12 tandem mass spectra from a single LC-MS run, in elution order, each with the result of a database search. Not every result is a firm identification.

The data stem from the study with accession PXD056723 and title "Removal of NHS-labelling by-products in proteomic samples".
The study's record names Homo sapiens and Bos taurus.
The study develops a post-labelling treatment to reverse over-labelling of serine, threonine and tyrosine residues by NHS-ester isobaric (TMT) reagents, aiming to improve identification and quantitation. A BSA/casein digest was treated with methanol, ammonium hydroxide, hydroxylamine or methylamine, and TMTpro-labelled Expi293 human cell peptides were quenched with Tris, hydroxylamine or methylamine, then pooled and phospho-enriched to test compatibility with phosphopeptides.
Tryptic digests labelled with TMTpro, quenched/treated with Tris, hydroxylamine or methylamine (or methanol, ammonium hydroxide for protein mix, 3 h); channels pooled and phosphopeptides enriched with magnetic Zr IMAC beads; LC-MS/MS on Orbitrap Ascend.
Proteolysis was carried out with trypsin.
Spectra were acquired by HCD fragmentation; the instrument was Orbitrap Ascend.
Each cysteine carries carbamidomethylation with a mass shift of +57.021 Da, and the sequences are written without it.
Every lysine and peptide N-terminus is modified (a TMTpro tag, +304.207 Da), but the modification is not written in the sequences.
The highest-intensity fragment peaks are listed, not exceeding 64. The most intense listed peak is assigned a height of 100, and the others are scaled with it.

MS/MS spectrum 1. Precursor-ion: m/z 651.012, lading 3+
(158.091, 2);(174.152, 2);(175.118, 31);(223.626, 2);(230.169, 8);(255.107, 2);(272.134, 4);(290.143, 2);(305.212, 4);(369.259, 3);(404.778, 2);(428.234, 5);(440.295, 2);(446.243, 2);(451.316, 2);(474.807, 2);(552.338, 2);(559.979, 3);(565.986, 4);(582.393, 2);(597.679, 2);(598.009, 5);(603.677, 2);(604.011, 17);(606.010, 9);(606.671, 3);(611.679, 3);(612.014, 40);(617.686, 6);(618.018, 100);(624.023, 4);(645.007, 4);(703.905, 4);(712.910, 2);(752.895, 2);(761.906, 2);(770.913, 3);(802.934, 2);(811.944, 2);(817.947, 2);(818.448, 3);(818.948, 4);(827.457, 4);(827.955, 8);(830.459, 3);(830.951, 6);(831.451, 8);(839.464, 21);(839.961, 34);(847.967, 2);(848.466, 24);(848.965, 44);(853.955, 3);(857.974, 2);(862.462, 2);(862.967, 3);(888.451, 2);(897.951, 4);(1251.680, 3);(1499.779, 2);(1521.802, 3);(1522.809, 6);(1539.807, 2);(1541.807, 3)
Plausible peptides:
1. KAAS(ph)LTEDRDR selected as M+1, 75%
2. KAASLT(ph)EDRDR selected as M+1, 5%
Matched peaks (best match): y1-NH3+ = 158.091 | y1+ = 175.118 | y3++ = 223.626 | y2-H2O+ = 272.134 | y2+ = 290.143 | whole tag = 305.212 | b1++ = 369.259 | b2++ = 404.778 | y3-H2O+ = 428.234 | b3++ = 440.295 | y3+ = 446.243 | b4-H3PO4++ = 474.807 | precursor-H3PO4+++ = 618.018 | precursor-NH3+++ = 645.007 | b8-H3PO4++ = 703.905 | b8++ = 752.895 | b9++ = 830.951 | b9++ 13C = 831.451 | b10-H3PO4++ = 839.464 | b10-H3PO4++ 13C = 839.961 | b10++ = 888.451

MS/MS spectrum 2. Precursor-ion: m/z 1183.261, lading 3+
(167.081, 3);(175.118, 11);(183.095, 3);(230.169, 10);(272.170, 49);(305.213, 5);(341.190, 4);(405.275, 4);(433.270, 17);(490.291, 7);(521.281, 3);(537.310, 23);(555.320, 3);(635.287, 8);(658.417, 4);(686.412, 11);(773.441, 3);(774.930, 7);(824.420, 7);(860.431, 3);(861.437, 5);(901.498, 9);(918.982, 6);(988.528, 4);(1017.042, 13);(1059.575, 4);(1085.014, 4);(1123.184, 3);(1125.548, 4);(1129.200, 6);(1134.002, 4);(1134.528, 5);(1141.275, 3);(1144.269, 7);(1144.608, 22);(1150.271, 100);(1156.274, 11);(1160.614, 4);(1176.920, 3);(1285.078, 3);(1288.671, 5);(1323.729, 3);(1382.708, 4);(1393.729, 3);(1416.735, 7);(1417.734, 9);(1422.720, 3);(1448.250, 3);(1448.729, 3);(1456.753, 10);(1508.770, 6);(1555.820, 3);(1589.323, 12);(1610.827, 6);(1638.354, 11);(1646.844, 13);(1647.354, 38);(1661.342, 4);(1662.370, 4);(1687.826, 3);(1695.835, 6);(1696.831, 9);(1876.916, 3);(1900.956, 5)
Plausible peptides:
1. QGPVSQSATQQPVTADKQQGHEPVS(ph)PR selected as M+2, 70%
2. QGPVSQSATQQPVTADKQQ(deam)GHEPVS(ph)PR selected as M+1, 10%
3. QGPVSQSATQQPVTADKQ(deam)QGHEPVS(ph)PR selected as M+1, 10%
4. QGPVSQSATQQ(deam)PVTADKQQGHEPVS(ph)PR selected as M+1, 5%
Matched peaks (best match): y1+ = 175.118 | y2+ = 272.170 | whole tag = 305.213 | y3-H3PO4+ = 341.190 | a1+ = 405.275 | b1+ = 433.270 | b2+ = 490.291 | y5-H3PO4+ = 537.310 | y5+ = 635.287 | a4+ = 658.417 | b4+ = 686.412 | b5+ = 773.441 | y11-H3PO4++ = 774.930 | y8-H3PO4+ = 860.431 | y8-H3PO4+ 13C = 861.437 | b6+ = 901.498 | b7+ = 988.528 | b8+ = 1059.575 | y18-H3PO4++ = 1144.608 | b9+ = 1160.614 | precursor-NH3+++ = 1176.920 | b10+ = 1288.671 | b11+ = 1416.735 | b11+ 13C = 1417.734

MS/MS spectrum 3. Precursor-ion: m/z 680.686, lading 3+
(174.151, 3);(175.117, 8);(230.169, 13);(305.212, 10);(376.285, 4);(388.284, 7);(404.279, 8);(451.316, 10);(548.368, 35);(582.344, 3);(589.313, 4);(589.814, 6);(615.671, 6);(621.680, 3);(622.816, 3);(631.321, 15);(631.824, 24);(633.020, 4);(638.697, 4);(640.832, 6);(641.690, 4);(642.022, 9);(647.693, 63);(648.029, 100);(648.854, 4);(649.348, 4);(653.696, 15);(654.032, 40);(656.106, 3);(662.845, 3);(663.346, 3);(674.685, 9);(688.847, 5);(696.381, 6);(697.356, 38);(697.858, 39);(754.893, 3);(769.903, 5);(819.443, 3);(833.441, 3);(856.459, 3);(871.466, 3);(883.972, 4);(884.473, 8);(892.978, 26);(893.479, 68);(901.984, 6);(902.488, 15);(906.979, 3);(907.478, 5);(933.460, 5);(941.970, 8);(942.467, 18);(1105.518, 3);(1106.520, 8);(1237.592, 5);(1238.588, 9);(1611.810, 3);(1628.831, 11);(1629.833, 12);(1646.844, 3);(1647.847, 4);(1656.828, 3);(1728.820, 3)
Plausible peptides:
1. VYEHTSRFS(ph)PK selected as M+1, 99%
Matched peaks: whole tag = 305.212 | a1+ = 376.285 | b1+ = 404.279 | y1+ = 451.316 | y2+ = 548.368 | b7++ = 589.313 | b7++ 13C = 589.814 | precursor-H3PO4+++ = 647.693 | precursor-H3PO4+++ 13C = 648.029 | b8++ = 662.845 | b8++ 13C = 663.346 | b3+ = 696.381 | y3-H2O+ = 697.356 | b4+ = 833.441

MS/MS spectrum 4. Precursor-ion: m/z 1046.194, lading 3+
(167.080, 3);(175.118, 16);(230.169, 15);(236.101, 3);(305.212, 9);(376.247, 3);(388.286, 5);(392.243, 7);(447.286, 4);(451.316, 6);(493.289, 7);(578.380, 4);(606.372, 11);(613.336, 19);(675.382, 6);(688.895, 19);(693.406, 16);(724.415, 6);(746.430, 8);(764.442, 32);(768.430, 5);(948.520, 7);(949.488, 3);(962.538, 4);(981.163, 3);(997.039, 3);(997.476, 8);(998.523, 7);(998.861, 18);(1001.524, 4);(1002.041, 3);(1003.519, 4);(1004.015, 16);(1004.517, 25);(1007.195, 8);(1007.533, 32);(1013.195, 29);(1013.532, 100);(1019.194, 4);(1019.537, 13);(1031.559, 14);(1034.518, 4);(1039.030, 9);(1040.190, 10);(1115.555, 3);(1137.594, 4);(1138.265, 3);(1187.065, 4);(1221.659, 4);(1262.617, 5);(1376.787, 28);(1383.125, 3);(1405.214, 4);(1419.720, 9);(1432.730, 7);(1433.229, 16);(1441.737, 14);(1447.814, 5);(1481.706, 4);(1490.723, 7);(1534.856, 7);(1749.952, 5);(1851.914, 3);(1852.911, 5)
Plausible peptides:
1. STLSAPTS(ph)PCSQSAPSFKPNQVR selected as M+1, 98%
Matched peaks: y1+ = 175.118 | whole tag = 305.212 | b1+ = 392.243 | b2+ = 493.289 | a3+ = 578.380 | b3+ = 606.372 | y5+ = 613.336 | y9++ = 688.895 | b4+ = 693.406 | y10++ = 724.415 | b5-H2O+ = 746.430 | b5+ = 764.442 | b7+ = 962.538 | y15++ = 1004.015 | y15++ 13C = 1004.517 | precursor-H3PO4+++ = 1013.195 | precursor-H3PO4+++ 13C = 1013.532 | b8-H3PO4+ = 1031.559 | y9+ = 1376.787 | y10+ = 1447.814 | y11+ = 1534.856 | y13+ = 1749.952

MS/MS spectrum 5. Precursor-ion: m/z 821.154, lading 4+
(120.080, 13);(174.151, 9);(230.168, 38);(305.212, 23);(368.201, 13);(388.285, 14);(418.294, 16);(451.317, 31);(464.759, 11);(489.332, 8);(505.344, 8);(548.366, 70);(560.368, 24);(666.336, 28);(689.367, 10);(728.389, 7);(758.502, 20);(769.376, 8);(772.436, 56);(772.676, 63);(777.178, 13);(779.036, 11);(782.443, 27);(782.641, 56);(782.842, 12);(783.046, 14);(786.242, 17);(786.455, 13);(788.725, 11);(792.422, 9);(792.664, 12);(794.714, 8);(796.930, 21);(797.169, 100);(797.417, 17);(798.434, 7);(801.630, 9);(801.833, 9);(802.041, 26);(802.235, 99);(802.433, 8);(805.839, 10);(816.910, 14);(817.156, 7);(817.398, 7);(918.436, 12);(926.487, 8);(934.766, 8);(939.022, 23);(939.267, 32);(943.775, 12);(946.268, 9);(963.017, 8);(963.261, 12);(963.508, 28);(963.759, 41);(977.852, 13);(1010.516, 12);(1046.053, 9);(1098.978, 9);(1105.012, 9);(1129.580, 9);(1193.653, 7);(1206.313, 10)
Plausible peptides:
1. EYS(ph)PPYAPSHQQYPPSHATPLPK selected as M+1, 25%
2. EYSPPY(ph)APSHQQYPPSHATPLPK selected as M+1, 5%
Matched peaks (best match): whole tag = 305.212 | y1+ = 451.317 | y2+ = 548.366 | b3-H3PO4+ = 666.336 | y4+ = 758.502 | b16-NH3++ = 1098.978

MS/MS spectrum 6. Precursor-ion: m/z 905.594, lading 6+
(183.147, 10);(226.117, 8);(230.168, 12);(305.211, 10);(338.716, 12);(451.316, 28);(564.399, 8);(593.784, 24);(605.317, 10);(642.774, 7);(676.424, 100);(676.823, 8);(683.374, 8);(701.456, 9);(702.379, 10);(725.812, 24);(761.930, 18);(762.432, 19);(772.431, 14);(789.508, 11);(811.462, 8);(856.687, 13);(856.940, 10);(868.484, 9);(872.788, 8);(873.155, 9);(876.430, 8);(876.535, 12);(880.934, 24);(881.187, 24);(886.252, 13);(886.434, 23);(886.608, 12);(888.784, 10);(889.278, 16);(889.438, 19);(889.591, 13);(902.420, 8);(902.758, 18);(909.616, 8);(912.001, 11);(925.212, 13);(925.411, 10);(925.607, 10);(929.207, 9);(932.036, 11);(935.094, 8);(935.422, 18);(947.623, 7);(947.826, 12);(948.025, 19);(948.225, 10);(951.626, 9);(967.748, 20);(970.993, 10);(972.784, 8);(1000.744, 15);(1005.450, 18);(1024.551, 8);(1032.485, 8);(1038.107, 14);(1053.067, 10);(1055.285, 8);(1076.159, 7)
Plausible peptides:
1. KGAAEEEQQDS(ph)GS(ph)EPRGDEDDIPLGPQSNVSLLDQHQHLK selected as M+2, 50%
2. KGAAEEEQ(deam)QDS(ph)GS(ph)EPRGDEDDIPLGPQSNVSLLDQHQHLK selected as M+1, 15%
3. KGAAEEEQQ(deam)DS(ph)GS(ph)EPRGDEDDIPLGPQSNVSLLDQHQHLK selected as M+1, 15%
Matched peaks (best match): whole tag = 305.211 | y1+ = 451.316 | y2+ = 564.399 | y15+++ = 683.374 | y3+ = 701.456 | y16+++ = 702.379 | y10++ = 761.930 | y10++ 13C = 762.432 | y18+++ = 772.431 | y11++ = 811.462 | y12++ = 868.484 | precursor-NH3^6 = 902.420 | y13++ = 912.001 | y15++ = 1024.551 | b22+++ = 1038.107 | y16++ = 1053.067

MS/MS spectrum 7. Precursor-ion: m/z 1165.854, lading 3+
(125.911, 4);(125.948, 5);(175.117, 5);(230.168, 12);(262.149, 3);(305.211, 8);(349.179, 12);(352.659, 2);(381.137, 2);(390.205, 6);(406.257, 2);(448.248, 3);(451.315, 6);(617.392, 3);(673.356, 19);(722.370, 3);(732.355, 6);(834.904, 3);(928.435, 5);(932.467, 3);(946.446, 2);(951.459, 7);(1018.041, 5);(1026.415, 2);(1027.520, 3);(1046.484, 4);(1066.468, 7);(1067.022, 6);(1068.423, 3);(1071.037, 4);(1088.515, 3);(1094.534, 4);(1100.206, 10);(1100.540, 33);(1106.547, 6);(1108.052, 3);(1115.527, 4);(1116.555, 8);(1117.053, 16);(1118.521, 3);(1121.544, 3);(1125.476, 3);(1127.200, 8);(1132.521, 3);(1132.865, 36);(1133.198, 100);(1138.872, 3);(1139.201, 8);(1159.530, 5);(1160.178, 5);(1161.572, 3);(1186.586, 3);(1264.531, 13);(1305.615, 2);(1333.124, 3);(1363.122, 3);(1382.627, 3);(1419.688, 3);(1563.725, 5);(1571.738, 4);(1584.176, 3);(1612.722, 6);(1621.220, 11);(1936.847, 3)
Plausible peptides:
1. TCGVNDDES(ph)PSKIFMVGES(ph)PQVSSR selected as M+1, 99%
Matched peaks: y1+ = 175.117 | y2+ = 262.149 | whole tag = 305.211 | y3+ = 349.179 | b1+ = 406.257 | y4+ = 448.248 | y6+ = 673.356 | b4+ = 722.370 | y9-H3PO4+ = 928.435 | y16-H3PO4++ = 1018.041 | y9+ = 1026.415 | y10-H3PO4+ = 1027.520 | b13++ = 1046.484 | b7+ = 1066.468 | y16++ = 1067.022 | b14-H3PO4++ = 1071.037 | y10+ = 1125.476 | precursor-H3PO4+++ = 1132.865 | precursor-H3PO4+++ 13C = 1133.198 | precursor-H2O+++ = 1159.530 | b9-H3PO4+ = 1264.531 | y12-H3PO4+ = 1305.615

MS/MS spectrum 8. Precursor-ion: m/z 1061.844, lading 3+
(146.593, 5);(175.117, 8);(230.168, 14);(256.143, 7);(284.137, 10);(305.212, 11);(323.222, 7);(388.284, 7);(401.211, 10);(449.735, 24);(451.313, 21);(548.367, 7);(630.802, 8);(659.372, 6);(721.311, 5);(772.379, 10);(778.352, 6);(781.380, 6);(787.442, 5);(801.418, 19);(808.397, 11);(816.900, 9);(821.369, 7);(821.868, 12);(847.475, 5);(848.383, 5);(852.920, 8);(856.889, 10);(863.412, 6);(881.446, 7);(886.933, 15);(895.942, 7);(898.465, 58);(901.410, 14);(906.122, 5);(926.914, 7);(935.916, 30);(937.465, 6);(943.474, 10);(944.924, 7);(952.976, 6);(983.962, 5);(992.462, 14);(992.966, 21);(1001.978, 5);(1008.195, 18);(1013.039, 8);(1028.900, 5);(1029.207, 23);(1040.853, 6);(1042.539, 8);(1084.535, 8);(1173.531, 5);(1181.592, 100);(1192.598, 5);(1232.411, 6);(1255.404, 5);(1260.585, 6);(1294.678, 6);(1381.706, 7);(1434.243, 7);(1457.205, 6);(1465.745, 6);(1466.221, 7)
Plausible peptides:
1. RESGSGPS(ph)TDTLSAASLPWPPGSSQLGR selected as M+1, 50%
2. RESGSGPST(ph)DTLSAASLPWPPGSSQLGR selected as M+1, 20%
3. RES(ph)GSGPSTDTLSAASLPWPPGSSQLGR selected as M+1, 5%
4. RESGS(ph)GPSTDTLSAASLPWPPGSSQLGR selected as M+1, 5%
Matched peaks (best match): y1+ = 175.117 | internal PW-CO = 256.143 | internal PW = 284.137 | whole tag = 305.212 | y8++ = 401.211 | y9++ = 449.735 | b10-H3PO4++ = 630.802 | b3-H2O+ = 659.372 | b11-H2O++ = 721.311 | b13-H3PO4++ = 781.380 | y8+ = 801.418 | b14-H3PO4++ = 816.900 | b13-H2O++ = 821.369 | b13-H2O++ 13C = 821.868 | b14-H2O++ = 856.889 | y9-NH3+ = 881.446 | b16-H3PO4++ = 895.942 | y9+ = 898.465 | b15++ = 901.410 | b16-H2O++ = 935.916 | b16++ = 944.924 | b17-H2O++ = 992.462 | b17-H2O++ 13C = 992.966 | y10+ = 1084.535 | y11+ = 1181.592 | y12+ = 1294.678 | y13+ = 1381.706

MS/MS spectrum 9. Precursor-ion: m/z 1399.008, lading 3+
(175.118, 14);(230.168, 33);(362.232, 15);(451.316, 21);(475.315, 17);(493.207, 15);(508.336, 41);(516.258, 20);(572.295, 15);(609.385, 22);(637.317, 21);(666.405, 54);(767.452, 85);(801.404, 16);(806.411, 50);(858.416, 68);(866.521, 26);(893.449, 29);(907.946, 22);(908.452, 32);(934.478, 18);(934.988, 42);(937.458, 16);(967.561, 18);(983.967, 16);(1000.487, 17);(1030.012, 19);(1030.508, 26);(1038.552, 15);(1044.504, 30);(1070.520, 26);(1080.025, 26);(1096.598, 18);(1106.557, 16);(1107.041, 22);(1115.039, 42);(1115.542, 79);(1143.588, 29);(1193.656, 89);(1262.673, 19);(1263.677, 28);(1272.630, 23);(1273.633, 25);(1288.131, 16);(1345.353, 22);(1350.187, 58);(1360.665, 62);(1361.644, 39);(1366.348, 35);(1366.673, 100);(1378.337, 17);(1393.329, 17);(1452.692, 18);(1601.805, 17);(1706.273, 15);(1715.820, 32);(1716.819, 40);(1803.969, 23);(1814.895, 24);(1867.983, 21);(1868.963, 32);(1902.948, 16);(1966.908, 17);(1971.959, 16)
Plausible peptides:
1. GISEDSHLESLQDVGQSAAPTFM(ox)IS(ph)PETVTGTGK selected as M+1, 85%
2. GISEDSHLESLQDVGQ(deam)SAAPTFM(ox)IS(ph)PETVTGTGK, 10%
Matched peaks (best match): b1+ = 362.232 | y1+ = 451.316 | b2+ = 475.315 | internal PTFM(ox) = 493.207 | y2+ = 508.336 | b8++ = 572.295 | y3+ = 609.385 | y4+ = 666.405 | y5+ = 767.452 | b5+ = 806.411 | b13++ = 858.416 | y6+ = 866.521 | b6+ = 893.449 | b14++ = 907.946 | b14++ 13C = 908.452 | y15-H3PO4++ = 934.478 | y15-H3PO4++ 13C = 934.988 | y7+ = 967.561 | b16++ = 1000.487 | b7+ = 1030.508 | b18-H2O++ = 1070.520 | y8+ = 1096.598 | b19++ = 1115.039 | b19++ 13C = 1115.542 | b8+ = 1143.588 | y9+ = 1193.656 | y10-H3PO4+ = 1262.673 | y10-H3PO4+ 13C = 1263.677 | b9+ = 1272.630 | b9+ 13C = 1273.633 | y10+ = 1360.665 | y23++ = 1361.644 | y25-H2O++ = 1452.692 | b13+ = 1715.820 | b13+ 13C = 1716.819 | b14+ = 1814.895 | y15-H3PO4+ = 1867.983

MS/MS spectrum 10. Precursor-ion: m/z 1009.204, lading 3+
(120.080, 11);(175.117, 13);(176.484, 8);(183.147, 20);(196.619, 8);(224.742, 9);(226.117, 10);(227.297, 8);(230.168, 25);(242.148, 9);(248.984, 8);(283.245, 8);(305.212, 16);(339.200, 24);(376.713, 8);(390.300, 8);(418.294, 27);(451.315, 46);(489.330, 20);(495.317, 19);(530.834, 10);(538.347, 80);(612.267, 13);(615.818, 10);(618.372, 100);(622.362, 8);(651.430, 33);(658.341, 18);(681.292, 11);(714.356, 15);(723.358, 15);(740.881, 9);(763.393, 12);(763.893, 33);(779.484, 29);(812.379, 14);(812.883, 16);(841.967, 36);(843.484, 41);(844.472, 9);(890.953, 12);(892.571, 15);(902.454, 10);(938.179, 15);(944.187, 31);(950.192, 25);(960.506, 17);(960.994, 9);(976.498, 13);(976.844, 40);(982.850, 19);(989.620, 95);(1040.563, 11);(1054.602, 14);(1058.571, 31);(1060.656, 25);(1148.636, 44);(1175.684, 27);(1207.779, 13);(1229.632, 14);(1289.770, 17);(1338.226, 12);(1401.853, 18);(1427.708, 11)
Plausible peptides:
1. LAEPQSQGNS(ph)QVLLDAPIQLSK selected as M+1, 90%
Matched peaks: internal PQ = 226.117 | internal IQ = 242.148 | whole tag = 305.212 | internal PIQ = 339.200 | a1+ = 390.300 | b1+ = 418.294 | y1+ = 451.315 | b2+ = 489.330 | y6++ = 495.317 | y7++ = 530.834 | y2+ = 538.347 | internal PQSQGN = 612.267 | b3+ = 618.372 | y3+ = 651.430 | y4+ = 779.484 | b5+ = 843.484 | y5+ = 892.571 | y6+ = 989.620 | b7-H2O+ = 1040.563 | b7+ = 1058.571 | y7+ = 1060.656 | y8+ = 1175.684 | b9+ = 1229.632 | y10+ = 1401.853

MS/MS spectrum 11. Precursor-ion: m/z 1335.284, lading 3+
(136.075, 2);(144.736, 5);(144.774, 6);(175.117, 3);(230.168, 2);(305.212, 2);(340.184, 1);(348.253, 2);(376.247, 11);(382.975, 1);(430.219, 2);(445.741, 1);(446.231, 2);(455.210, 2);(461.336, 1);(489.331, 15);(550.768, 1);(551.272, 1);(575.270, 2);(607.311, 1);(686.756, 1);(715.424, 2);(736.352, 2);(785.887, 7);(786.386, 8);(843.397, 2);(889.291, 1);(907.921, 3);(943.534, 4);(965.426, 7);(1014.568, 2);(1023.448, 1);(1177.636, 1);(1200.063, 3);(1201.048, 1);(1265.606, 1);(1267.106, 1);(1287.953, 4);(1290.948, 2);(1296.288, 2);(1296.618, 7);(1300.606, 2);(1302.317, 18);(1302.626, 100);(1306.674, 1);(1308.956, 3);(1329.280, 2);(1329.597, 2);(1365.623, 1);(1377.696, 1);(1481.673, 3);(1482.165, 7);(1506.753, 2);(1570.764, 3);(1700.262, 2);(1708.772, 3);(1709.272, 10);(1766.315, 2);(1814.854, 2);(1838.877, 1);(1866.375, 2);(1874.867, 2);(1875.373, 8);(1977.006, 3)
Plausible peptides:
1. AIPELDAYEAEGLALDDEDVEELTAS(ph)QREAAER selected as M+1, 60%
2. AIPELDAYEAEGLALDDEDVEELT(ph)ASQREAAER selected as M+1, 40%
Matched peaks (best match): immonium Y = 136.075 | y1+ = 175.117 | whole tag = 305.212 | internal IPE = 340.184 | a1+ = 348.253 | b1+ = 376.247 | y7++ = 430.219 | y4+ = 446.231 | internal PELD = 455.210 | a2+ = 461.336 | b2+ = 489.331 | y10-H3PO4++ = 550.768 | y10-H3PO4++ 13C = 551.272 | y5+ = 575.270 | y11-H3PO4++ = 607.311 | b4+ = 715.424 | y13-H3PO4++ = 736.352 | y14-H3PO4++ = 785.887 | y14-H3PO4++ 13C = 786.386 | y15-H3PO4++ = 843.397 | y16-H3PO4++ = 907.921 | b6+ = 943.534 | y17-H3PO4++ = 965.426 | b7+ = 1014.568 | b8+ = 1177.636 | y22-H3PO4++ = 1200.063 | b9+ = 1306.674 | precursor-NH3+++ = 1329.280 | b10+ = 1377.696 | y27-H3PO4++ = 1481.673 | y27-H3PO4++ 13C = 1482.165 | b11+ = 1506.753 | y14-H3PO4+ = 1570.764 | y31-H3PO4++ = 1708.772 | y31-H3PO4++ 13C = 1709.272

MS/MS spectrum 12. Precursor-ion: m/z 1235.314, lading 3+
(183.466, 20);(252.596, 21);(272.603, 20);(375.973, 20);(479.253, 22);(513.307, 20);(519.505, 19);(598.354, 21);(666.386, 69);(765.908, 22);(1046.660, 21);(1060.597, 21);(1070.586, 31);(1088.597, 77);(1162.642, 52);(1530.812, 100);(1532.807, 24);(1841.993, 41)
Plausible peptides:
1. HAPTYTIPLSPVLS(ph)PTLPAEAPTAQVPPSLPR selected as M+1, 40%
2. HAPTYTIPLS(ph)PVLSPTLPAEAPTAQVPPSLPR selected as M+1, 20%
Matched peaks (best match): b6-H2O++ = 479.253 | b2+ = 513.307 | y6+ = 666.386 | y15++ = 765.908 | a7+ = 1060.597 | b7-H2O+ = 1070.586 | b7+ = 1088.597 | y11+ = 1162.642 | y15+ = 1530.812 | y18+ = 1841.993